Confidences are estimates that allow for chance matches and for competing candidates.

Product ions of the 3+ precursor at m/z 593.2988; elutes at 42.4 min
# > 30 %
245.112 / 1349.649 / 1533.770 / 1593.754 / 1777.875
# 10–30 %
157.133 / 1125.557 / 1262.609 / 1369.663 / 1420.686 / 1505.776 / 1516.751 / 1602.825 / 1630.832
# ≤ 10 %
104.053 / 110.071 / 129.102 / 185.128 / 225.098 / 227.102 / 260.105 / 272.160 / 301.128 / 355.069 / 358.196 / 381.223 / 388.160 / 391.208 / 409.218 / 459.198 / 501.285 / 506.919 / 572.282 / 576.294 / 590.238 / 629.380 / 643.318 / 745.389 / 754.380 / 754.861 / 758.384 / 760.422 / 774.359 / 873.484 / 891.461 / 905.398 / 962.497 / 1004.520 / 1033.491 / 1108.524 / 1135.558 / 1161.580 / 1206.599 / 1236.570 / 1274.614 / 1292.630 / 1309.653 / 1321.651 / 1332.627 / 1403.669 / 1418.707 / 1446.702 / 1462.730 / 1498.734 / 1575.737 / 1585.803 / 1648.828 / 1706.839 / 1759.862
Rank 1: AISHYAMMKKMQLPE (99%)
Monoisotopic mass: 1776.8725 Da; Precursor error: +1.2 ppm; Explained intensity: 80%; Bond coverage: 14 of 14; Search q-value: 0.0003; Precursor neutral mass: 1776.875 Da; Stretches of unproven order: none
Annotation: y2 +PE (245.112), y3 +L (358.196), y6 +KMQ (745.389), y7 +K (873.484), y8 +M (1004.520), y9 +M (1135.558), y10 +A (1206.599), y11 +Y (1369.663), y13 +SH (1593.754), y14 +I (1706.839), b2 +AI (185.128), b3 +S (272.160), b4 +H (409.218), b5 +Y (572.282), b6 +A (643.318), b7 +M (774.359), b8 +M (905.398), b9 +K (1033.491), b10 +K (1161.580), b11 +M (1292.630), b12 +Q (1420.686), b13 +L (1533.770), b14 +P (1630.832), y2-H2O (227.102), y13-H2O (1575.737), b4-H2O (391.208), b11-H2O (1274.614), b12-NH3 (1403.669), b13-NH3 (1516.751), b13-H2O^2+ (758.384), a2 (157.133), a4 (381.223), a13 (1505.776), a14 (1602.825), parent (1777.875), internal SH (225.098), internal MQ (260.105), internal HY (301.128), internal SHY (388.160), internal SHYA (459.198), internal KMQL (501.285), immonium M (104.053), immonium H (110.071)

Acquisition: Sample: Bos taurus. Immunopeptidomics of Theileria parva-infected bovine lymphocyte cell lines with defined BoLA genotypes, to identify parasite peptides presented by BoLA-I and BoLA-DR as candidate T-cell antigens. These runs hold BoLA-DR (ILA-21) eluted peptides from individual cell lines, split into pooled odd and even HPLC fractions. Data were acquired on peptides that had not been treated with a protease.